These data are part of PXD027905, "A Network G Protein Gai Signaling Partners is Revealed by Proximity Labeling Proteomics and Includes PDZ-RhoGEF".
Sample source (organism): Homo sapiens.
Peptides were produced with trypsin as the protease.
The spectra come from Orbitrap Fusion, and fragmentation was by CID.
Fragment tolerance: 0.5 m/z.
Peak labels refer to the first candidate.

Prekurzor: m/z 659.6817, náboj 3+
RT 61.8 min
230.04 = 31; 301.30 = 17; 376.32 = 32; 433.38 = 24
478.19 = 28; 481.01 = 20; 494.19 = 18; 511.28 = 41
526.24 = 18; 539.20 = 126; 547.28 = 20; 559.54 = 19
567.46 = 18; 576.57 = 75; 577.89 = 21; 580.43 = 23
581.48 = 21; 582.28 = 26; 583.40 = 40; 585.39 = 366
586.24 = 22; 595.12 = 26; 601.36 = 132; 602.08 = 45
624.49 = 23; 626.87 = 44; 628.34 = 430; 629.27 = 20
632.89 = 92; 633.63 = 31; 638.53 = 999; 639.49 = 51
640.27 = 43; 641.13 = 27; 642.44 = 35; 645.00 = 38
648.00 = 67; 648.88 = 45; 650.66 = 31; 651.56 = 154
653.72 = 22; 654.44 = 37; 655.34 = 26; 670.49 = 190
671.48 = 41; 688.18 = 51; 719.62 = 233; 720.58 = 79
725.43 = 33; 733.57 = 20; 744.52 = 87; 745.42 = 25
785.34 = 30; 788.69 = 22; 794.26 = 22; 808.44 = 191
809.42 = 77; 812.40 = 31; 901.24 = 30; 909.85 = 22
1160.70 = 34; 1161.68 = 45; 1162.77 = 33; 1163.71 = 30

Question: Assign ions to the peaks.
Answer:
- y1, 376.32
- y3, 624.49
- y5, 808.44
- y6^2, 583.40
- y7^2, 626.87
- y8^2, 670.49
- y10^2, 788.69
- b4, 539.20
- b5, 638.53
- b6, 725.43
- b7, 812.40
- b8^2, 585.39
- b5 iso1, 639.49
- y5 iso1, 809.42

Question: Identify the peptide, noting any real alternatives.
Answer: [+42.0106]-MNNHVSSK[+229.1629]PSTM[+15.9949]K[+229.1629] (very strong, 99%)

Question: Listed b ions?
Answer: b4, b5, b6, b7 and b8.

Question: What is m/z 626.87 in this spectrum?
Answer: The identity of the m/z 626.87 peak is y7^2: the last 7 residues (SKPSTMK), charge 2+.